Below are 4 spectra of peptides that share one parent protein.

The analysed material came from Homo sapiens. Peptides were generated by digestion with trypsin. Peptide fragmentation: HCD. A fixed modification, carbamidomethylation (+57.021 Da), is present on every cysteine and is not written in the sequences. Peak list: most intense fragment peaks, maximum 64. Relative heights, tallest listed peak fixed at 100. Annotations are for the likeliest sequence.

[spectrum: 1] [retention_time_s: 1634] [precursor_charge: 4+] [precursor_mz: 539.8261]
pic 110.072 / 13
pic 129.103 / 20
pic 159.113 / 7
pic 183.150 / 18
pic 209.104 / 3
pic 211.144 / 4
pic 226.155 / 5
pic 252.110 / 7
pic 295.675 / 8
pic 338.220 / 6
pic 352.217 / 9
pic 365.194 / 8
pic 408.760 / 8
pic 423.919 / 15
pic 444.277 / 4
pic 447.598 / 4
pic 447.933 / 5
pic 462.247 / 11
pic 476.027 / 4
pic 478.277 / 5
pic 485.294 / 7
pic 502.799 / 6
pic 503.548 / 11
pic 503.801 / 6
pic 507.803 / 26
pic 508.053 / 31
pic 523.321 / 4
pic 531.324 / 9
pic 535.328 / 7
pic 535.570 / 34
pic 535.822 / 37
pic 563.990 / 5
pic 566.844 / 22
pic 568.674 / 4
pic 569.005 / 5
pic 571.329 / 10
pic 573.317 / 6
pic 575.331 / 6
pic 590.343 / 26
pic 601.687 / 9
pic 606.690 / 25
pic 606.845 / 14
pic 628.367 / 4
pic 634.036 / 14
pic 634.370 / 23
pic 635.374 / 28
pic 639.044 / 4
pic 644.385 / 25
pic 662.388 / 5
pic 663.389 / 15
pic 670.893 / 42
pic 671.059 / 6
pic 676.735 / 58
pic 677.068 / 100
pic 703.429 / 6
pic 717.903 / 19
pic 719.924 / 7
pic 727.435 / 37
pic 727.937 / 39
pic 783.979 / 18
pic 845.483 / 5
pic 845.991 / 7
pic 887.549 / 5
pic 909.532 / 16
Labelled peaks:
m/z 531.324: y9 2+
m/z 566.844: y10 2+ +A
m/z 635.374: y11 2+ +H
m/z 423.919: y11 3+
m/z 670.893: y12 2+ +A
m/z 447.598: y12 3+
m/z 727.435: y13 2+ +L
m/z 485.294: y13 3+
m/z 783.979: y14 2+ +I
m/z 568.674: y15 3+ +H
m/z 909.532: y17 2+ +GG
m/z 606.690: y17 3+
m/z 644.385: y18 3+ +I
m/z 676.735: y19 3+ +P
m/z 507.803: y19 4+
m/z 226.155: b2 +KP
m/z 590.343: b6
m/z 295.675: b6 2+
m/z 703.429: b7 +I
m/z 352.217: b7 2+
m/z 408.760: b8 2+ +L
m/z 887.549: b9 +A
m/z 444.277: b9 2+
m/z 129.103: y1-H2O
m/z 573.317: b6-NH3
m/z 503.801: b10-H2O 2+
m/z 535.328: parent-H2O 4+
m/z 535.570: parent-NH3 4+
m/z 183.150: PI-CO internal
m/z 209.104: AH internal
m/z 211.144: PI internal
m/z 252.110: GGH internal
m/z 365.194: IGGH internal
m/z 462.247: PIGGH internal
m/z 575.331: PIGGHI internal
m/z 110.072: H immonium
m/z 447.933: y12 3+ isotope
m/z 508.053: y19 4+ isotope
m/z 535.822: parent-NH3 4+ isotope
m/z 569.005: y15 3+ isotope
m/z 677.068: y19 3+ isotope
m/z 727.937: y13 2+ isotope
Shortlist:
1. KPIGGHILAHASTTRISLRK [99%]

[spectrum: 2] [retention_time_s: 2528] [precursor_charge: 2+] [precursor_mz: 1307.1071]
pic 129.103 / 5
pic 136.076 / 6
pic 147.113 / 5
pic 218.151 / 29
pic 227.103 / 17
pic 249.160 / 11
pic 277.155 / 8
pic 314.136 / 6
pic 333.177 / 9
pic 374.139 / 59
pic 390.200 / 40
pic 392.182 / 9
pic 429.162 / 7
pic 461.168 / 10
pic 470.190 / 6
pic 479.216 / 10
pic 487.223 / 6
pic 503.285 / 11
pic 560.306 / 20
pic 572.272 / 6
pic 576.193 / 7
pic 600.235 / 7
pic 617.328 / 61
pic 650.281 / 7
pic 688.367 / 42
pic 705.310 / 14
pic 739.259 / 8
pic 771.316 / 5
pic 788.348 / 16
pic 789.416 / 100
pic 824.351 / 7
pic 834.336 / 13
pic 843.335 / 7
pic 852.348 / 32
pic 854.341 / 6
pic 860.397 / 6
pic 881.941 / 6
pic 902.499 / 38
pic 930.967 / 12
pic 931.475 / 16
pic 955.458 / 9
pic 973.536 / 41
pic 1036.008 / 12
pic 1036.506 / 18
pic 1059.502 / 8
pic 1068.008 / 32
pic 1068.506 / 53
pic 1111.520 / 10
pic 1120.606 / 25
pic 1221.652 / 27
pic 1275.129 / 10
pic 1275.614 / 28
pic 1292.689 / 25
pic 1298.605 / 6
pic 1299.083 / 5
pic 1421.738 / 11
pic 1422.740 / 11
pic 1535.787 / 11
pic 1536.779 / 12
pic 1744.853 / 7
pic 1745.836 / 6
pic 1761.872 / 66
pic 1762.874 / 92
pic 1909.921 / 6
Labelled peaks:
m/z 147.113: y1 +K
m/z 218.151: y2 +A
m/z 333.177: y3 +D
m/z 390.200: y4 +G
m/z 503.285: y5 +I
m/z 560.306: y6 +G
m/z 617.328: y7 +G
m/z 688.367: y8 +A
m/z 789.416: y9 +T
m/z 902.499: y10 +I
m/z 973.536: y11 +A
m/z 1120.606: y12 +F
m/z 1221.652: y13 +T
m/z 1292.689: y14 +A
m/z 1421.738: y15 +E
m/z 1535.787: y16 +N
m/z 1761.872: y18 +PE
m/z 1068.008: y21 2+ +PEM[Oxidation]
m/z 1111.520: y22 2+ +S
m/z 277.155: b2 +IY
m/z 392.182: b3 +D
m/z 479.216: b4 +S
m/z 705.310: b6 +PE
m/z 852.348: b7 +M[Oxidation]
m/z 129.103: y1-H2O
m/z 1744.853: y18-NH3
m/z 1036.008: y21-CH4SO 2+
m/z 1059.502: y21-NH3 2+
m/z 788.348: b7-CH4SO
m/z 834.336: b7-H2O
m/z 249.160: a2
m/z 824.351: a7
m/z 1298.605: parent-NH3 2+
m/z 227.103: PE internal
m/z 314.136: SPE internal
m/z 374.139: PEM[Oxidation] internal
m/z 429.162: DSPE internal
m/z 470.190: PENE internal
m/z 600.235: PEM[Oxidation]PE internal
m/z 136.076: Y immonium
m/z 1036.506: y21-CH4SO 2+ isotope
m/z 1068.506: y21 2+ isotope
m/z 1422.740: y15 isotope
m/z 1536.779: y16 isotope
m/z 1762.874: y18 isotope
Shortlist:
1. IYDSPEM[Oxidation]PENEATFAITAGGIGDAK [99%]

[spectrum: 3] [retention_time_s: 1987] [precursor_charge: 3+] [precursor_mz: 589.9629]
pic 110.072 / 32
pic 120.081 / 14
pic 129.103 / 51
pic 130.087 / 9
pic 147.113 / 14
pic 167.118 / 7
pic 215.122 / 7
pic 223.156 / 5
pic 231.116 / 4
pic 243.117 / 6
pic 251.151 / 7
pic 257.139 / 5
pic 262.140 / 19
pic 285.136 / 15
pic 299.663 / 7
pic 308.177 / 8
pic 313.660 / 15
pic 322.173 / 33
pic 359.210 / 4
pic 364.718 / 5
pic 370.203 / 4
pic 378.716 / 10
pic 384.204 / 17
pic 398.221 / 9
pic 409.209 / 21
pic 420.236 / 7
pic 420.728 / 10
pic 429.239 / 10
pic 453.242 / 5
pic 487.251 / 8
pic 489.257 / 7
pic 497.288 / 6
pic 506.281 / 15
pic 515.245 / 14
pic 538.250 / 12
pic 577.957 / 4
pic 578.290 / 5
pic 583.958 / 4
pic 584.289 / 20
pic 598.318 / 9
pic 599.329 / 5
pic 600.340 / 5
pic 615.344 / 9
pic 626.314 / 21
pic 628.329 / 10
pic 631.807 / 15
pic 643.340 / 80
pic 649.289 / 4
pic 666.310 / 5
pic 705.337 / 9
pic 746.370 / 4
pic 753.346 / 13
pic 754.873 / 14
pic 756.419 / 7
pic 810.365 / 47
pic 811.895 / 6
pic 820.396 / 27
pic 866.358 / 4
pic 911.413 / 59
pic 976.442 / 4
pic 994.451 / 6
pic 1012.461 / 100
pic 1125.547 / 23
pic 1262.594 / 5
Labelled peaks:
m/z 147.113: y1 +K
m/z 262.140: y2 +D
m/z 409.209: y3 +F
m/z 538.250: y4 +E
m/z 666.310: y5 +Q
m/z 753.346: y6 +S
m/z 810.365: y7 +G
m/z 911.413: y8 +T
m/z 1012.461: y9 +T
m/z 1125.547: y10 +I
m/z 1262.594: y11 +H
m/z 631.807: y11 2+
m/z 705.337: y12 2+ +F
m/z 754.873: y13 2+ +V
m/z 820.396: y14 2+ +M
m/z 359.210: b3 +KMV
m/z 506.281: b4 +F
m/z 643.340: b5 +H
m/z 322.173: b5 2+
m/z 756.419: b6 +I
m/z 378.716: b6 2+
m/z 429.239: b7 2+ +T
m/z 129.103: y1-H2O
m/z 130.087: y1-NH3
m/z 649.289: y5-NH3
m/z 994.451: y9-H2O
m/z 243.117: b2-NH3
m/z 489.257: b4-NH3
m/z 626.314: b5-NH3
m/z 313.660: b5-NH3 2+
m/z 370.203: b6-NH3 2+
m/z 420.236: b7-H2O 2+
m/z 420.728: b7-NH3 2+
m/z 615.344: a5
m/z 583.958: parent-H2O 3+
m/z 584.289: parent-NH3 3+
m/z 223.156: HI-CO internal
m/z 231.116: MV internal
m/z 251.151: HI internal
m/z 257.139: FH-CO internal
m/z 285.136: FH internal
m/z 384.204: VFH internal
m/z 398.221: FHI internal
m/z 497.288: VFHI internal
m/z 515.245: MVFH internal
m/z 110.072: H immonium
m/z 120.081: F immonium
Shortlist:
1. KMVFHITTGSQEFDK [99%]

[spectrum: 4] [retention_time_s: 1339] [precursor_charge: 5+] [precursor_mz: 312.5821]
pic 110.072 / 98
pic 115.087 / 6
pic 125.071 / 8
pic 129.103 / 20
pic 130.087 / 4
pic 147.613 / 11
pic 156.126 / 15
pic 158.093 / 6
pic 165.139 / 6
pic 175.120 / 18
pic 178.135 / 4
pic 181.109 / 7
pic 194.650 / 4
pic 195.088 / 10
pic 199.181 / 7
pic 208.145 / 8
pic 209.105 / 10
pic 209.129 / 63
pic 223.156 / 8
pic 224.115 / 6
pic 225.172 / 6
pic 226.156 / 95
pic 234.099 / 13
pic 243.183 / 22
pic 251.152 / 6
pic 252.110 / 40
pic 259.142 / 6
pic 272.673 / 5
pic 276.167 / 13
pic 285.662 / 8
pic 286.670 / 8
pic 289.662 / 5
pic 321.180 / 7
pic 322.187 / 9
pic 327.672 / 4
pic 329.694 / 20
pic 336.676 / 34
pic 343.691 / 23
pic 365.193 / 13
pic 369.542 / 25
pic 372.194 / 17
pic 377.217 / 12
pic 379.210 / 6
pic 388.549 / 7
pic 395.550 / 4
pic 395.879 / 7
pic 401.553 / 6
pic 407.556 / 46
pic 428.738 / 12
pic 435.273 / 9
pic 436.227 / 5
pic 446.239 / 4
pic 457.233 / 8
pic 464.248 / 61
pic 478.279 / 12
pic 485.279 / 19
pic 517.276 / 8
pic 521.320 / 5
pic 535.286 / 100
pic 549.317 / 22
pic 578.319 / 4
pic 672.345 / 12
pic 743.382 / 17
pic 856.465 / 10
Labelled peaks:
m/z 175.120: y1 +R
m/z 276.167: y2 +T
m/z 377.217: y3 +T
m/z 464.248: y4 +S
m/z 535.286: y5 +A
m/z 672.345: y6 +H
m/z 336.676: y6 2+
m/z 743.382: y7 +A
m/z 372.194: y7 2+
m/z 856.465: y8 +L
m/z 428.738: y8 2+
m/z 485.279: y9 2+ +I
m/z 369.542: y10 3+ +H
m/z 388.549: y11 3+ +G
m/z 407.556: y12 3+ +G
m/z 226.156: b2 +KP
m/z 158.093: y1-NH3
m/z 259.142: y2-NH3
m/z 446.239: y4-H2O
m/z 224.115: y4-NH3 2+
m/z 517.276: y5-H2O
m/z 327.672: y6-H2O 2+
m/z 208.145: b2-H2O
m/z 209.129: b2-NH3
m/z 435.273: b5-H2O
m/z 286.670: b6-H2O 2+
m/z 181.109: AH-CO internal
m/z 195.088: GH internal
m/z 209.105: AH internal
m/z 223.156: HI-CO internal
m/z 251.152: HI internal
m/z 252.110: GGH internal
m/z 322.187: LAH internal
m/z 365.193: IGGH internal
m/z 110.072: H immonium
Shortlist:
1. KPIGGHILAHASTTR [99%]

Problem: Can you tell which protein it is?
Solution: Meiotic recombination protein DMC1/LIM15 homolog (DMC1, Q14565).

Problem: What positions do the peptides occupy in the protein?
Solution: KMVFHITTGSQEFDK (96-110), KPIGGHILAHASTTR (286-300), KPIGGHILAHASTTRISLRK (286-305), IYDSPEMPENEATFAITAGGIGDAK (315-339).

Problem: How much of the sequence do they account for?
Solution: Coverage = 60/340 residues = 18%.